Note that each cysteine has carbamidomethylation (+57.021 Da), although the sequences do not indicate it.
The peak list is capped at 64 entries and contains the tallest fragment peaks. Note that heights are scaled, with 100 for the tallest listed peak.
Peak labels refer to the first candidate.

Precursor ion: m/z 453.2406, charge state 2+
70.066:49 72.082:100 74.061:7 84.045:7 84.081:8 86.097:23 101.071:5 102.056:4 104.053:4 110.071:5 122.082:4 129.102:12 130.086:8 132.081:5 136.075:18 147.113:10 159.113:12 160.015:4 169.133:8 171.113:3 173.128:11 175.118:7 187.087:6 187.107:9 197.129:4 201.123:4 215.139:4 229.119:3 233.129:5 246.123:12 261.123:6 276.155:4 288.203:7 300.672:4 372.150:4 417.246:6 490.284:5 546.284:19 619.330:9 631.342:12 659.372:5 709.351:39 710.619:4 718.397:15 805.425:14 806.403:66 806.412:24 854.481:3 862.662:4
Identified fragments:
- 70.066: P immonium
- 72.082: V immonium
- 84.045: E-18 immonium
- 86.097: L/I immonium
- 102.056: E immonium
- 136.075: Y immonium
- 169.133: a2
- 175.118: y1
- 197.129: b2
- 233.129: int(PY-28)
- 261.123: int(PY)
- 288.203: y2
- 417.246: y3
- 546.284: y4
- 709.351: y5
- 806.403: y6
Rank 1: VPYEEIR
Estimated confidence: 99%
Alternative assignments: none found
Modified residues: none
Mass error: +1.3 ppm
Stretches of unproven order: none

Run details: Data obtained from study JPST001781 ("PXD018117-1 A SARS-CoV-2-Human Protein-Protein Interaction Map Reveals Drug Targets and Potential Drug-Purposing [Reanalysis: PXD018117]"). The protease used was trypsin. The mass spectrometer used for acquisition was Q Exactive Plus.